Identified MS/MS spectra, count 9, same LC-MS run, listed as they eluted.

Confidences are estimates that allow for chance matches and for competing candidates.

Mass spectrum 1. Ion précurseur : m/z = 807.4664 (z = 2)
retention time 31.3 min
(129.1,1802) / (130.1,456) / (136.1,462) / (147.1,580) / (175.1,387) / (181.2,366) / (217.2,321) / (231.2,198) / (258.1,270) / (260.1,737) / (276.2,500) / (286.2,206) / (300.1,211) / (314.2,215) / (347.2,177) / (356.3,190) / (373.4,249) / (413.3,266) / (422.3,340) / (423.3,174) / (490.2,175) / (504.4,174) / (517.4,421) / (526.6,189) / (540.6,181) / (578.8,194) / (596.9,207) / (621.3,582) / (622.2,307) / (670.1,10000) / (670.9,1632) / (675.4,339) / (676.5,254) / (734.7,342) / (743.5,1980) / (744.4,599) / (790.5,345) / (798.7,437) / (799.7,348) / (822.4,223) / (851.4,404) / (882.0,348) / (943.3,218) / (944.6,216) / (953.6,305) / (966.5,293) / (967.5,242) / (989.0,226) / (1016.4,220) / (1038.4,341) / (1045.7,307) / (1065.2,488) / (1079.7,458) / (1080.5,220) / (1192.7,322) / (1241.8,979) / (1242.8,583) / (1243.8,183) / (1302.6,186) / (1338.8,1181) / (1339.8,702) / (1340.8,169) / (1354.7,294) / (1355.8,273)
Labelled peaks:
| m/z | ion |
|---|---|
| 147.1 | y1 |
| 260.1 | y2 |
| 517.4 | y5 |
| 1045.7 | y10 |
| 1338.8 | y13 |
| 670.1 | y13++ |
| 743.5 | y14++ |
| 276.2 | b2 |
| 1354.7 | b13 |
| 129.1 | y1-H2O |
| 413.3 | y4-NH3 |
| 258.1 | b2-H2O |
| 1079.7 | b10-H2O |
| 1241.8 | y12 or b12 |
| 1339.8 | y13 isotope |
| 1355.8 | b13 isotope |
Peptide call: KFPPVKEAAESGIIK
ID confidence: 0.99

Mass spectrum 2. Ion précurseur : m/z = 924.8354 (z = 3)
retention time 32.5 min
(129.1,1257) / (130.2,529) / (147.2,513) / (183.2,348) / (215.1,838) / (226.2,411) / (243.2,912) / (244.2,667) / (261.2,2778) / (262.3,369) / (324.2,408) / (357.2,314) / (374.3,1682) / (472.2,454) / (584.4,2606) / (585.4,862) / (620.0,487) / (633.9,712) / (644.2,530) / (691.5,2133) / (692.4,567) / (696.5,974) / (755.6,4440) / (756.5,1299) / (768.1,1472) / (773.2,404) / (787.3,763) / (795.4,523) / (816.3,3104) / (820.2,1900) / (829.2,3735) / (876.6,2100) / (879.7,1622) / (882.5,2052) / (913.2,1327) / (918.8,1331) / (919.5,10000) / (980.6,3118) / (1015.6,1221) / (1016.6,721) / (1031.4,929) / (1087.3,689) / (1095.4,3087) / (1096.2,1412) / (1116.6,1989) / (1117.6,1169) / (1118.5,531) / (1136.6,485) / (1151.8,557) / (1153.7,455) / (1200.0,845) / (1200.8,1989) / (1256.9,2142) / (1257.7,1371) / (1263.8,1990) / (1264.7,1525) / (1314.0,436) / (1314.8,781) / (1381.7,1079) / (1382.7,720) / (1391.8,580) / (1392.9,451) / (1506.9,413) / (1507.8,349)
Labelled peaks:
| m/z | ion |
|---|---|
| 147.2 | y1 |
| 261.2 | y2 |
| 374.3 | y3 |
| 584.4 | y5 |
| 1015.6 | y9 |
| 1116.6 | y10 |
| 1263.8 | y11 |
| 1391.8 | y12 |
| 696.5 | y12++ |
| 1506.9 | y13 |
| 768.1 | y21+++ |
| 243.2 | b2 |
| 472.2 | b4 |
| 1153.7 | b11 |
| 633.9 | b12++ |
| 1381.7 | b13 |
| 691.5 | b13++ |
| 755.6 | b14++ |
| 829.2 | b15++ |
| 980.6 | b18++ |
| 1031.4 | b19++ |
| 1095.4 | b20++ |
| 1314.0 | b24++ |
| 129.1 | y1-H2O |
| 226.2 | b2-NH3 |
| 882.5 | b8-H2O |
| 1136.6 | b11-NH3 |
| 820.2 | b15-H2O++ |
| 215.1 | a2 |
| 879.7 | b16++ or y16-H2O++ |
| 1256.9 | b23++ or y23-H2O++ |
| 918.8 | precursor-H2O+++ |
| 585.4 | y5 isotope |
| 1016.6 | y9 isotope |
| 1117.6 | y10 isotope |
| 1264.7 | y11 isotope |
| 1382.7 | b13 isotope |
| 1392.9 | y12 isotope |
| 1507.8 | y13 isotope |
Peptide call: LENDGSRKPGVIDKFTSDTKPIINK
ID confidence: 0.99

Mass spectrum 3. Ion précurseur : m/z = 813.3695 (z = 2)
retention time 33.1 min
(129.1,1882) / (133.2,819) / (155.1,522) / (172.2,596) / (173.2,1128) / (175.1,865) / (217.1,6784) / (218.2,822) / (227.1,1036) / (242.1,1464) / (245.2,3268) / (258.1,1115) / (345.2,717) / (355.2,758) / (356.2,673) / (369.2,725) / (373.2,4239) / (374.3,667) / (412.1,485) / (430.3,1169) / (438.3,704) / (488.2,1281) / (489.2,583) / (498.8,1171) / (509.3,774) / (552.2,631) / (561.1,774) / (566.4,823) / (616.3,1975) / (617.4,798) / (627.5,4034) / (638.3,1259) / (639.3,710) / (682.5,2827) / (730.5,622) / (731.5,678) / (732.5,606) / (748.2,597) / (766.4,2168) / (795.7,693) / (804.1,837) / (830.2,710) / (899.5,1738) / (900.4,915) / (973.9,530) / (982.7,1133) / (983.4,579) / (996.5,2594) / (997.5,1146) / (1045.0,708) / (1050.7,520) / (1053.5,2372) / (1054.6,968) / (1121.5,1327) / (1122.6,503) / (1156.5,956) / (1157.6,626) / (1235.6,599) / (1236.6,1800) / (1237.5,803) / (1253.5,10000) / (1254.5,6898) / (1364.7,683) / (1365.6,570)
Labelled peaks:
| m/z | ion |
|---|---|
| 133.2 | y1 |
| 488.2 | y4 |
| 616.3 | y5 |
| 731.5 | y6 |
| 899.5 | y8 |
| 996.5 | y9 |
| 498.8 | y9++ |
| 1053.5 | y10 |
| 1156.5 | y11 |
| 1253.5 | y12 |
| 627.5 | y12++ |
| 245.2 | b2 |
| 373.2 | b3 |
| 1364.7 | b13 |
| 1236.6 | y12-NH3 |
| 682.5 | y13-H2O++ |
| 227.1 | b2-H2O |
| 355.2 | b3-H2O |
| 1121.5 | b11-NH3 |
| 217.1 | a2 |
| 345.2 | a3 |
| 374.3 | b3 isotope |
| 617.4 | y5 isotope |
| 900.4 | y8 isotope |
| 997.5 | y9 isotope |
| 1054.6 | y10 isotope |
| 1122.6 | b11-NH3 isotope |
| 1157.6 | y11 isotope |
| 1237.5 | y12-NH3 isotope |
| 1254.5 | y12 isotope |
| 1365.6 | b13 isotope |
Peptide call: MLQPCGPPADKPEEN
ID confidence: 0.90

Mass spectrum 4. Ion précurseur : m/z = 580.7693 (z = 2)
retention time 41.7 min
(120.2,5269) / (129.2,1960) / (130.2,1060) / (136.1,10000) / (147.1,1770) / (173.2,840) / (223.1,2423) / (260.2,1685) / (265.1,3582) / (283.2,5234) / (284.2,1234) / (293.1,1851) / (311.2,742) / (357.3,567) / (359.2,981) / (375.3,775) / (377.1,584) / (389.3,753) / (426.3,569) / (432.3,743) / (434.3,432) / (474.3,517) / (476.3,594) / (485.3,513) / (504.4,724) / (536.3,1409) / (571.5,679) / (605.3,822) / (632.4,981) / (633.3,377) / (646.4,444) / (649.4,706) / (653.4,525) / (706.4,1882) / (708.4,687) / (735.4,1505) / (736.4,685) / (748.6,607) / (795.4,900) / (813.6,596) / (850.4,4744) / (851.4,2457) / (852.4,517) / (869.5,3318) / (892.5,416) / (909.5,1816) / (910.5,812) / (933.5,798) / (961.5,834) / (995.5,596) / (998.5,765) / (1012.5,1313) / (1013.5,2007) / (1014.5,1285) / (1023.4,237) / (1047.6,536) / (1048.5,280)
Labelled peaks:
| m/z | ion |
|---|---|
| 147.1 | y1 |
| 375.3 | y3 |
| 474.3 | y4 |
| 632.4 | y6 |
| 735.4 | y7 |
| 850.4 | y8 |
| 1013.5 | y9 |
| 311.2 | b2 |
| 1014.5 | b9 |
| 129.2 | y1-H2O |
| 357.3 | y3-H2O |
| 359.2 | y7-H2O++ |
| 995.5 | y9-H2O |
| 293.1 | b2-H2O |
| 283.2 | a2 |
| 136.1 | Imm-Y |
| 633.3 | y6 isotope |
| 736.4 | y7 isotope |
| 851.4 | y8 isotope |
Peptide call: FYDCSAVEVK
ID confidence: 0.90

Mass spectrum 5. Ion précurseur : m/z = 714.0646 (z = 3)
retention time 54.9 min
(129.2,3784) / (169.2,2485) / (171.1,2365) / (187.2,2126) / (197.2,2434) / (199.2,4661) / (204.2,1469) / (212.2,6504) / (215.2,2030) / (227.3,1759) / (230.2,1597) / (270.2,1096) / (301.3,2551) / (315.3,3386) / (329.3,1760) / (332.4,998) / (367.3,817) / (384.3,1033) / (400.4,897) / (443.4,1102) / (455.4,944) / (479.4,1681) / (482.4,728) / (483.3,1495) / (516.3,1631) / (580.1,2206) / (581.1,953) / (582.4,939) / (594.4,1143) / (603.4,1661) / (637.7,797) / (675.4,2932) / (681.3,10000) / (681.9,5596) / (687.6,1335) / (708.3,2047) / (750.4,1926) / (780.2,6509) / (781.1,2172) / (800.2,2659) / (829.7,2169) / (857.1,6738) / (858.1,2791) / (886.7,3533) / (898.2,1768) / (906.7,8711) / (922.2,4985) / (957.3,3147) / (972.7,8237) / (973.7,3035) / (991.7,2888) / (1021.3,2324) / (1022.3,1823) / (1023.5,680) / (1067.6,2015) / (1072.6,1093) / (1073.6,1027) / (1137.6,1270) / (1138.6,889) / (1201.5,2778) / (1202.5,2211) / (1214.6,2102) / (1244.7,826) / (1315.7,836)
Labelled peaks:
| m/z | ion |
|---|---|
| 315.3 | y3 |
| 443.4 | y4 |
| 580.1 | y10++ |
| 637.7 | y11++ |
| 780.2 | y14++ |
| 829.7 | y15++ |
| 886.7 | y16++ |
| 922.2 | y17++ |
| 972.7 | y18++ |
| 1021.3 | y19++ |
| 681.3 | y19+++ |
| 197.2 | b2 |
| 483.3 | b5 |
| 582.4 | b6 |
| 129.2 | y1-H2O |
| 750.4 | b8-H2O |
| 169.2 | a2 |
| 270.2 | a3 |
| 708.3 | precursor-H2O+++ |
Peptide call: VPTANVSVVDLTCRLEKPAK
ID confidence: 0.90

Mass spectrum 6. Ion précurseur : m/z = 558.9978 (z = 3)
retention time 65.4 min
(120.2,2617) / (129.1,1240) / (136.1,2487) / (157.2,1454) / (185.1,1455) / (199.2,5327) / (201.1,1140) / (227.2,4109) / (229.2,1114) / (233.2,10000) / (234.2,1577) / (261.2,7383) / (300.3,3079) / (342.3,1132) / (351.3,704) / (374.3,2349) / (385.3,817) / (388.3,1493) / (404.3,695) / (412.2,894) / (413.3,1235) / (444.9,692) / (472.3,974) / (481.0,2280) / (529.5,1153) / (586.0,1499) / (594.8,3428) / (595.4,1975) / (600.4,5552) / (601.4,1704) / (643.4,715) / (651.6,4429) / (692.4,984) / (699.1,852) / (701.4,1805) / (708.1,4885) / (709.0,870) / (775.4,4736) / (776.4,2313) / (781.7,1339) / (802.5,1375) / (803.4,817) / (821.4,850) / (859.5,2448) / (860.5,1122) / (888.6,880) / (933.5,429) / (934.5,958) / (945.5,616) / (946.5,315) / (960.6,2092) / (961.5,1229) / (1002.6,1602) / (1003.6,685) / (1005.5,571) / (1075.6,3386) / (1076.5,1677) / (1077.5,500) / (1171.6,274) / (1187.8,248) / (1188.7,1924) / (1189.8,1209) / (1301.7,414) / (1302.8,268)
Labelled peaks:
| m/z | ion |
|---|---|
| 404.3 | y3 |
| 701.4 | y6 |
| 351.3 | y6++ |
| 802.5 | y7 |
| 859.5 | y8 |
| 960.6 | y9 |
| 481.0 | y9++ |
| 1188.7 | y11 |
| 594.8 | y11++ |
| 1301.7 | y12 |
| 651.6 | y12++ |
| 708.1 | y13++ |
| 781.7 | y14++ |
| 261.2 | b2 |
| 374.3 | b3 |
| 129.1 | y1-H2O |
| 1171.6 | y11-NH3 |
| 586.0 | y11-H2O++ |
| 699.1 | y13-H2O++ |
| 233.2 | a2 |
| 529.5 | b10-H2O++ or y10-H2O++ |
| 600.4 | y5 or b5 |
| 1075.6 | y10 or b10 |
| 120.2 | Imm-F |
| 803.4 | y7 isotope |
| 860.5 | y8 isotope |
| 961.5 | y9 isotope |
| 1189.8 | y11 isotope |
| 1302.8 | y12 isotope |
Peptide call: LFILLDTGTTPVTRK
ID confidence: 0.99

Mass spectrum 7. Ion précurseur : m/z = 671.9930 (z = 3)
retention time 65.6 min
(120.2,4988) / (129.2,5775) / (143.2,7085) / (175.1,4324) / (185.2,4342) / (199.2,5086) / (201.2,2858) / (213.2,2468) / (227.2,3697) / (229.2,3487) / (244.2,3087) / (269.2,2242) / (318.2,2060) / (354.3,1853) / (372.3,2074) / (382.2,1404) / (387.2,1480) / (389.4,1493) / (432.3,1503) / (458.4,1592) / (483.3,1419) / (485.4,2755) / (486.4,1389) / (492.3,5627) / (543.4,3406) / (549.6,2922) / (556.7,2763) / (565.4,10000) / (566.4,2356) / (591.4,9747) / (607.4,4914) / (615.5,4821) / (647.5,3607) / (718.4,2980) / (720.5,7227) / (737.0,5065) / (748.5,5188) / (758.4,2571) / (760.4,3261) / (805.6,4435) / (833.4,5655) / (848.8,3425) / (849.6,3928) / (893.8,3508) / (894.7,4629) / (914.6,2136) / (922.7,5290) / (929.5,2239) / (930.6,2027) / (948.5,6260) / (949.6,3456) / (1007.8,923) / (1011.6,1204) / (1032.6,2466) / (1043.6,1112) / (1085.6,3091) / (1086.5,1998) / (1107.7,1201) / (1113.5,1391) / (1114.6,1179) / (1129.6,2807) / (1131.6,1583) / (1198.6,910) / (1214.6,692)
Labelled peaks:
| m/z | ion |
|---|---|
| 175.1 | y1 |
| 492.3 | y4 |
| 720.5 | y6 |
| 833.4 | y7 |
| 948.5 | y8 |
| 1085.6 | y9 |
| 543.4 | y9++ |
| 737.0 | y12++ |
| 805.6 | y13++ |
| 848.8 | y14++ |
| 922.7 | y15++ |
| 615.5 | y15+++ |
| 318.2 | b3 |
| 929.5 | b8 |
| 591.4 | b10++ |
| 432.3 | b11+++ |
| 387.2 | b4-H2O |
| 143.2 | a2 |
| 607.4 | y5 or y10++ |
| 120.2 | Imm-F |
| 949.6 | y8 isotope |
| 1086.5 | y9 isotope |
Peptide call: GLFSHMQQHDILDTLCR
ID confidence: 0.90

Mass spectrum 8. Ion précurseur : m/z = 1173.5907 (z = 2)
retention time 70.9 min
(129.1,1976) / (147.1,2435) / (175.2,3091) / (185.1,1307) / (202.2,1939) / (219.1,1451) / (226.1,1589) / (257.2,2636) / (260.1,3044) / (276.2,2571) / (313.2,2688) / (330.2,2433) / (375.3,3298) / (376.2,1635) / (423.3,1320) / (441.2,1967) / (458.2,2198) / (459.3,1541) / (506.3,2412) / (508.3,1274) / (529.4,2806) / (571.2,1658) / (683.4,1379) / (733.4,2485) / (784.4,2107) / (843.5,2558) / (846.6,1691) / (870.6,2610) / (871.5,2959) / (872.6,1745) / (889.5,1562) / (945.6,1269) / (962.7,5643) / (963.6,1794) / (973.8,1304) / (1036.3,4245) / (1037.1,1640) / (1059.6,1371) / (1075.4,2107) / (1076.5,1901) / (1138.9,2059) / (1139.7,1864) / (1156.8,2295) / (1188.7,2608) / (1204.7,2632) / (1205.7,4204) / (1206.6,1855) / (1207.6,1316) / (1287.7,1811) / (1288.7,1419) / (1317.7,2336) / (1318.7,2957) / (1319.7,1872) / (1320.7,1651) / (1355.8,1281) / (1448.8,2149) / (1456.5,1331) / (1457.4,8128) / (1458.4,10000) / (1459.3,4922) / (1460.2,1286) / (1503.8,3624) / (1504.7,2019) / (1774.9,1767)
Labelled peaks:
| m/z | ion |
|---|---|
| 175.2 | y1 |
| 529.4 | y4 |
| 1188.7 | y10 |
| 1287.7 | y11 |
| 1503.8 | y13 |
| 870.6 | y15++ |
| 962.7 | y17++ |
| 1036.3 | y18++ |
| 276.2 | b2 |
| 423.3 | b3 |
| 1059.6 | b9 |
| 843.5 | y7 or b7 |
| 1288.7 | y11 isotope |
| 1504.7 | y13 isotope |
Peptide call: FQFPSHVTDVSEEAKDLIQR
ID confidence: 0.90

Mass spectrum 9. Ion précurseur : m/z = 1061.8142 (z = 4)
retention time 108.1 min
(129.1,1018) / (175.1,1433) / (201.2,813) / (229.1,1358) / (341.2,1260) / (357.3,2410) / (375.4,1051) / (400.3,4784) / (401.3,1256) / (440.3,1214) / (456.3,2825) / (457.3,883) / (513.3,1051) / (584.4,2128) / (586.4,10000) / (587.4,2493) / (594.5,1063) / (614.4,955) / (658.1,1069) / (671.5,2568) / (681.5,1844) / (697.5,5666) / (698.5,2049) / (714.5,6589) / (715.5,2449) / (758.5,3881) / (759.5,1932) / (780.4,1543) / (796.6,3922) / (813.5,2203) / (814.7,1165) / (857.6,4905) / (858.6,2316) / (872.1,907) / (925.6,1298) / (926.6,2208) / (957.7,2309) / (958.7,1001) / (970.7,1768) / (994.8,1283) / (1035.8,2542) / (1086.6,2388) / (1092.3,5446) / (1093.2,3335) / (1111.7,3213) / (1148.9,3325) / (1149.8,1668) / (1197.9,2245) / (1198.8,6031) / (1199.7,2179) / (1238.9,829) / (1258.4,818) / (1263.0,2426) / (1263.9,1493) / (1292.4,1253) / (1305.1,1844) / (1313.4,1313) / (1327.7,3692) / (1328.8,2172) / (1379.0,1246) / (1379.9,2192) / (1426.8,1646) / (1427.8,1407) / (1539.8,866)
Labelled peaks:
| m/z | ion |
|---|---|
| 175.1 | y1 |
| 400.3 | y3 |
| 513.3 | y4 |
| 614.4 | y5 |
| 671.5 | y6 |
| 758.5 | y7 |
| 857.6 | y8 |
| 970.7 | y9 |
| 925.6 | y17++ |
| 375.4 | b6++ |
| 658.1 | b12++ |
| 957.7 | b18++ |
| 1035.8 | b20++ |
| 1092.3 | b21++ |
| 1148.9 | b22++ |
| 1263.0 | b24++ |
| 1313.4 | b25++ |
| 1379.0 | b26++ |
| 1539.8 | b14-H2O |
| 129.1 | a1 |
| 401.3 | y3 isotope |
| 759.5 | y7 isotope |
| 858.6 | y8 isotope |
Peptide call: RRHEGLPGLAVQWGAIGDVGILVETMSTNDTIVSGTLPQR
ID confidence: 0.90

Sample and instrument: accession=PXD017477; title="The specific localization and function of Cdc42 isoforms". The analysed material came from Homo sapiens. GFP-Trap pull-down from transfected HEK cell lysates, on-bead trypsin/LysC digestion, C18 StageTip desalting; nanoLC C18 50 cm, 100 min gradient, Orbitrap Fusion with HCD and ion-trap MS/MS; Sequest HT/Proteome Discoverer search results (.msf). Recorded for this sample: strain: HEK; material: cell lysate; extract: GFP-Trap immunoprecipitation, on-bead trypsin/LysC digest; time: 2 days after transfection. Proteolysis: trypsin. The spectra come from Orbitrap Fusion, and fragmentation was by HCD. Fragment masses are of low resolution, good to about 0.5 m/z.